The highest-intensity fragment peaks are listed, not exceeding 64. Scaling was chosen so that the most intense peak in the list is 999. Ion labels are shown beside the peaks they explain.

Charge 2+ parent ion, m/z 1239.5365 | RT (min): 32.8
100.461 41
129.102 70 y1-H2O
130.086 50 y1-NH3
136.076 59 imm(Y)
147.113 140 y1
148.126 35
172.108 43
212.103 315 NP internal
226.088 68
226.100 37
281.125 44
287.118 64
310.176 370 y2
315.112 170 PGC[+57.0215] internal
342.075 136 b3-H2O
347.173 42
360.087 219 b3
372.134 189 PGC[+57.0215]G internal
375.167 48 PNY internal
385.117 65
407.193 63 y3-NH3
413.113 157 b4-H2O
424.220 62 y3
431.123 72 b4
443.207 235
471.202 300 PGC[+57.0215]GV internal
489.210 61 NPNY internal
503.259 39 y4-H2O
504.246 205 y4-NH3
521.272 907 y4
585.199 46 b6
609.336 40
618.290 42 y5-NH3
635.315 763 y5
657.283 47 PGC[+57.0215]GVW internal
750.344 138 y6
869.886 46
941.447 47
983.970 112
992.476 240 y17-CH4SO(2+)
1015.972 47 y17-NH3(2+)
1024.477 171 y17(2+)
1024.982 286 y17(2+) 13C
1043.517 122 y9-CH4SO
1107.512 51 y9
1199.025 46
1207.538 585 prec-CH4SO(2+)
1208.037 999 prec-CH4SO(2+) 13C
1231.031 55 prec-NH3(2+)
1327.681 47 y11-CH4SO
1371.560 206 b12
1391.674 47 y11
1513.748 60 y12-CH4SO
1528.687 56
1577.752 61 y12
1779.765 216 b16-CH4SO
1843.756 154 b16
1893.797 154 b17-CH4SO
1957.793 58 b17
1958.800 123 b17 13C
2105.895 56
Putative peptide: C[+39.9949]ESAPGC[+57.0215]GVWQRPM[+15.9949]IDNPNYK
Certainty: more likely than not, 70%
Competing matches: something else (less likely, 30%)
Measured neutral mass: 2477.058 Da

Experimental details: The sample was prepared from Mus musculus. Biotinylated probe pulldowns from NIH3T3 cell lysates; on-bead reduction, alkylation and trypsin digestion; C18 stage-tip desalting; TMT6/TMT10 labelling or label-free; Orbitrap Eclipse with real-time search and Q Exactive HF. Conditions of this sample: strain: NIH3T3; material: cell lysate; extract: biotinylated 20(S)-hydroxycholesterol probe pulldown. Enzyme: trypsin. Method used for fragmentation: HCD.